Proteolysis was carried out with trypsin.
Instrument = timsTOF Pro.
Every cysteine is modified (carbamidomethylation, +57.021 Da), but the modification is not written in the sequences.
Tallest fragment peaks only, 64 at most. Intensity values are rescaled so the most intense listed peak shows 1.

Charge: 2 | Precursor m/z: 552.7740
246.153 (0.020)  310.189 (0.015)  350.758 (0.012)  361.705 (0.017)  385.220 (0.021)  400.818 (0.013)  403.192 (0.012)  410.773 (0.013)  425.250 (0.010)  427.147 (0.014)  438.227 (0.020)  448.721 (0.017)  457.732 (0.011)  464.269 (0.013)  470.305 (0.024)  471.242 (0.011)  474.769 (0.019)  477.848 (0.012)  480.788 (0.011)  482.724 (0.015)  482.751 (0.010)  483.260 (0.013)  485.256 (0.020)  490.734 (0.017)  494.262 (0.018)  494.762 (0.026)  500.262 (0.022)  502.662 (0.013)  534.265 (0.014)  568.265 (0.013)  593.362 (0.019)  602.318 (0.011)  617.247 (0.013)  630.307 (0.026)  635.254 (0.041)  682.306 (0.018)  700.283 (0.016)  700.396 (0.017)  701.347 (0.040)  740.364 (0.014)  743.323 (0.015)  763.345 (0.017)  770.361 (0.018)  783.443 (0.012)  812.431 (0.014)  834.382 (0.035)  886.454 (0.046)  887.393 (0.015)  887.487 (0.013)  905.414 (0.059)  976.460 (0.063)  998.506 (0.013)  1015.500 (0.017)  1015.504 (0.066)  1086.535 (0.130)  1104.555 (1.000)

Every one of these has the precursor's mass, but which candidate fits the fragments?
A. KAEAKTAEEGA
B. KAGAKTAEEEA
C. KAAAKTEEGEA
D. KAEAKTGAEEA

Candidate C. Matched ions (b and y): 4 for A, 4 for B, 9 for C and 4 for D.

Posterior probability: 0.90
Explained peaks: y6 635.254 | y7 763.345 | y8 834.382 | y9 905.414 | y10 976.460 | b5 470.305 | b7 700.396 | b9 886.454 | b10 1015.504 | y6-H2O 617.247 | y9-H2O 887.393 | precursor 1104.555